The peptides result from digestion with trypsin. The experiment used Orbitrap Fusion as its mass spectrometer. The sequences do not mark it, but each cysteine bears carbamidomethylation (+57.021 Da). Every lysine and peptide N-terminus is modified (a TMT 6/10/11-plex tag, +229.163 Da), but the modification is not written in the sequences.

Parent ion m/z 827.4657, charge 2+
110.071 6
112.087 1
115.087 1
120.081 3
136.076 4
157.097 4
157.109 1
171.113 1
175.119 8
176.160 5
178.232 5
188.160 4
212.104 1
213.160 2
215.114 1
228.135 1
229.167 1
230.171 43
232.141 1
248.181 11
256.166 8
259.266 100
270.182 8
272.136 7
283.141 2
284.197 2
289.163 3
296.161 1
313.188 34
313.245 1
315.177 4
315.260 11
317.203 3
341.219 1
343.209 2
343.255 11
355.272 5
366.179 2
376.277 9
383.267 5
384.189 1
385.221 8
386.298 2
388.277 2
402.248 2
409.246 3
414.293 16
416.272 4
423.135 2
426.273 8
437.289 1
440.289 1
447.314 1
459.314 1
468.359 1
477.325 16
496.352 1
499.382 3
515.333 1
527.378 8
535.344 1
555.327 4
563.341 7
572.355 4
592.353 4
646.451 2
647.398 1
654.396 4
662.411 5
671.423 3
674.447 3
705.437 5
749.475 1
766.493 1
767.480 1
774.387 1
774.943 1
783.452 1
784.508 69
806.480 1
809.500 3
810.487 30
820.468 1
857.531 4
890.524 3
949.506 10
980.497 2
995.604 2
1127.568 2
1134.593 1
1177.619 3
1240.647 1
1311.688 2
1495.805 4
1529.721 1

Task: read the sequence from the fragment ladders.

Precursor m/z = 827.4657, charge = 2+, neutral mass = 1652.917 Da.

Series: y; read from: C-terminus; start: water plus a proton (19.018):
y1 376.277: +357.259 = K(+229.16)
y2 477.325: +101.048 = T
y3 592.353: +115.028 = D
y4 705.437: +113.084 = L/I
y5 820.468: +115.031 = D
y6 980.497: +160.029 = C(+57.02)
y7 1127.568: +147.071 = F
y8 1240.647: +113.079 = L/I
y9 1311.688: +71.041 = A
Between the last y ion and the whole peptide (MH+): 342.24 = L/I with the terminal +229.16

b ions: N-terminus first, starting mass one proton (1.007):
b1 343.255: +342.248 = L/I with the terminal +229.16
b2 414.293: +71.038 = A
b3 527.378: +113.085 = L/I
b4 674.447: +147.069 = F
b6 949.506: +275.059 = a gap that fits C(+57.02) + D (order open)
b8 1177.619: +228.113 = a gap that fits D + L/I, or E + V, or M + P (order open)
Taking water and the last b ion from MH+ leaves 458.29 = a gap that fits K(+229.16) + T (order open)

IALFCDIDTK, calculated mass 1652.921 Da, is the peptide that was matched. Caveat: nothing in these steps tells L from I.

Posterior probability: 99%
Fragment assignments:
imm F	120.081
whole tag	230.171
a1+	315.260
b1+	343.255
y1+	376.277
a2+	386.298
b2+	414.293
y2-H2O+	459.314
y2+	477.325
a3+	499.382
b3+	527.378
y3+	592.353
a4+	646.451
b4+	674.447
y4+	705.437
y5+	820.468
b6+	949.506
y6+	980.497
y7+	1127.568
b8+	1177.619
y8+	1240.647
y9+	1311.688